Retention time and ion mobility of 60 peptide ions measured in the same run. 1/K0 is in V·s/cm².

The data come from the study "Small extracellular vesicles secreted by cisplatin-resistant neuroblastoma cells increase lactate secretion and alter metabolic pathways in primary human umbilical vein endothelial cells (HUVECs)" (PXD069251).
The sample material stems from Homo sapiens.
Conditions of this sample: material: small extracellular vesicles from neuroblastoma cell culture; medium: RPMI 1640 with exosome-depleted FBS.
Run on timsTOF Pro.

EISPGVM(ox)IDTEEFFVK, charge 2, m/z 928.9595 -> 1/K0 1.123, RT 45.3 min
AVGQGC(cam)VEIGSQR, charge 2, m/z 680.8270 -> 1/K0 0.975, RT 16.6 min
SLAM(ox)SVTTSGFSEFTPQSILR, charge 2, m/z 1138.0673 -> 1/K0 1.242, RT 48.4 min
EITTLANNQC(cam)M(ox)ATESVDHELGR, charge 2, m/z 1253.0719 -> 1/K0 1.265, RT 28.0 min
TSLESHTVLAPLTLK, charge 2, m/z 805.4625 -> 1/K0 1.091, RT 33.4 min
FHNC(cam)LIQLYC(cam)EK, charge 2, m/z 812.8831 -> 1/K0 1.097, RT 30.4 min
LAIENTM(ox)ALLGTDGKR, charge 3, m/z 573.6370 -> 1/K0 0.872, RT 28.9 min
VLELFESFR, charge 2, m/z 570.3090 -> 1/K0 0.885, RT 45.3 min
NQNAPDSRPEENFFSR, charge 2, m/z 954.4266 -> 1/K0 1.123, RT 22.1 min
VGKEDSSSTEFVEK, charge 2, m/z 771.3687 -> 1/K0 1.017, RT 12.4 min
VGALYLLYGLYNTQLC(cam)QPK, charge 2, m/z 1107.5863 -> 1/K0 1.357, RT 55.8 min
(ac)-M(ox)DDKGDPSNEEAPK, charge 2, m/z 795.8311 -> 1/K0 0.991, RT 10.4 min
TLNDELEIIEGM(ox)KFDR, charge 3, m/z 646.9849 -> 1/K0 0.923, RT 39.4 min
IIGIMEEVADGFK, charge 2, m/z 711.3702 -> 1/K0 1.010, RT 48.8 min
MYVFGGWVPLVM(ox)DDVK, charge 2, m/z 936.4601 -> 1/K0 1.145, RT 54.2 min
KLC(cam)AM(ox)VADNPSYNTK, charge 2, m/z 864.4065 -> 1/K0 1.099, RT 14.6 min
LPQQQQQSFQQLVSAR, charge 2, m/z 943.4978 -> 1/K0 1.153, RT 30.8 min
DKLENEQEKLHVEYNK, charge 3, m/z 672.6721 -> 1/K0 0.844, RT 15.9 min
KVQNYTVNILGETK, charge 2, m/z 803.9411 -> 1/K0 1.065, RT 26.1 min
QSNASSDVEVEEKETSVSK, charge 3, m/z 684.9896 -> 1/K0 0.924, RT 14.5 min
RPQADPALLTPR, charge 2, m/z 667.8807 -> 1/K0 0.983, RT 19.1 min
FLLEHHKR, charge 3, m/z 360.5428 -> 1/K0 0.694, RT 7.8 min
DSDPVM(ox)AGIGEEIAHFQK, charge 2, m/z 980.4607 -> 1/K0 1.193, RT 36.9 min
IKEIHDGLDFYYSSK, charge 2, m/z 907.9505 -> 1/K0 1.122, RT 26.6 min
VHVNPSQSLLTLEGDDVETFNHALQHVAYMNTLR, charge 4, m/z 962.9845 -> 1/K0 1.097, RT 52.8 min
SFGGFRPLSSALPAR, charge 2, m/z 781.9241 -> 1/K0 1.065, RT 33.1 min
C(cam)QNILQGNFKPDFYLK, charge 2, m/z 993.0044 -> 1/K0 1.166, RT 39.7 min
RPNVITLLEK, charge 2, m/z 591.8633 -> 1/K0 0.898, RT 27.8 min
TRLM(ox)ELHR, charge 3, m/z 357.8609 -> 1/K0 0.683, RT 9.4 min
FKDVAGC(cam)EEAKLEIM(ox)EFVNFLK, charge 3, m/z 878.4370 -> 1/K0 1.103, RT 51.9 min
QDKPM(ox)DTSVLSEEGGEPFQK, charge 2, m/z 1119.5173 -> 1/K0 1.176, RT 24.8 min
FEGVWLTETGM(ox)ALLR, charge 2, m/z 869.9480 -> 1/K0 1.130, RT 49.6 min
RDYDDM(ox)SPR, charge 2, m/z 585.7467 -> 1/K0 0.902, RT 9.1 min
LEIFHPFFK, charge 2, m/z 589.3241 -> 1/K0 0.925, RT 39.9 min
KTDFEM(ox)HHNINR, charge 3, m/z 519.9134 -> 1/K0 0.806, RT 7.8 min
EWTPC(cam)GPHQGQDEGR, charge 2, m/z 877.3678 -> 1/K0 1.048, RT 13.5 min
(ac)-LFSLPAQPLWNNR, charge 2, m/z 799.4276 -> 1/K0 1.018, RT 56.6 min
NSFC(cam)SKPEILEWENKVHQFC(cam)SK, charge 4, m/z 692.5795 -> 1/K0 0.902, RT 33.4 min
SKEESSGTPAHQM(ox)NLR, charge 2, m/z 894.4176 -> 1/K0 1.073, RT 7.7 min
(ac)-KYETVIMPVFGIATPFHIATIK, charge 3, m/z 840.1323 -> 1/K0 1.094, RT 51.1 min
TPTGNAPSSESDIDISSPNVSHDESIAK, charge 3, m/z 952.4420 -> 1/K0 1.080, RT 25.7 min
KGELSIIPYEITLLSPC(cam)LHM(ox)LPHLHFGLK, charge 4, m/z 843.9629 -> 1/K0 1.060, RT 53.8 min
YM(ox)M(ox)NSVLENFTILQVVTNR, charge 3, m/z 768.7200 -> 1/K0 1.011, RT 54.4 min
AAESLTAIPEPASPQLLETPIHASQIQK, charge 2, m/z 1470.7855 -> 1/K0 1.373, RT 42.0 min
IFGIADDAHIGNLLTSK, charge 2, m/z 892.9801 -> 1/K0 1.143, RT 43.7 min
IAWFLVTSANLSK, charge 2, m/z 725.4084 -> 1/K0 1.023, RT 47.4 min
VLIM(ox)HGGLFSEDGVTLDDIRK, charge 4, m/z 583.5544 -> 1/K0 0.884, RT 36.3 min
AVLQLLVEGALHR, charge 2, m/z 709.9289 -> 1/K0 1.046, RT 44.0 min
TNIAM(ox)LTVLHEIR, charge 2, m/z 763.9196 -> 1/K0 1.072, RT 33.8 min
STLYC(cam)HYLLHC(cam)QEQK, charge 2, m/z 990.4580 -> 1/K0 1.177, RT 20.0 min
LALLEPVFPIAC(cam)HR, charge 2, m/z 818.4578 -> 1/K0 1.111, RT 45.2 min
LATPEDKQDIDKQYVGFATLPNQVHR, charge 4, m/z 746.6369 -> 1/K0 1.005, RT 30.1 min
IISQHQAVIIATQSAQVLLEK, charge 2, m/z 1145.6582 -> 1/K0 1.343, RT 44.3 min
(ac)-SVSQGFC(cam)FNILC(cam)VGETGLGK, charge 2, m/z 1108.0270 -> 1/K0 1.234, RT 55.0 min
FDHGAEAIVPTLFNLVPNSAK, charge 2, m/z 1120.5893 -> 1/K0 1.232, RT 51.0 min
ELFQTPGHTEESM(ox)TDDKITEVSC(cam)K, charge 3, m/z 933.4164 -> 1/K0 1.037, RT 24.3 min
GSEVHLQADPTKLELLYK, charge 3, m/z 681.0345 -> 1/K0 0.911, RT 34.7 min
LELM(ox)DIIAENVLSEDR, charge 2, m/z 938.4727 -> 1/K0 1.131, RT 50.7 min
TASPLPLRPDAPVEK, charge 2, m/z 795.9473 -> 1/K0 1.048, RT 24.9 min
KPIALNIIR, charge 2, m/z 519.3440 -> 1/K0 0.865, RT 25.0 min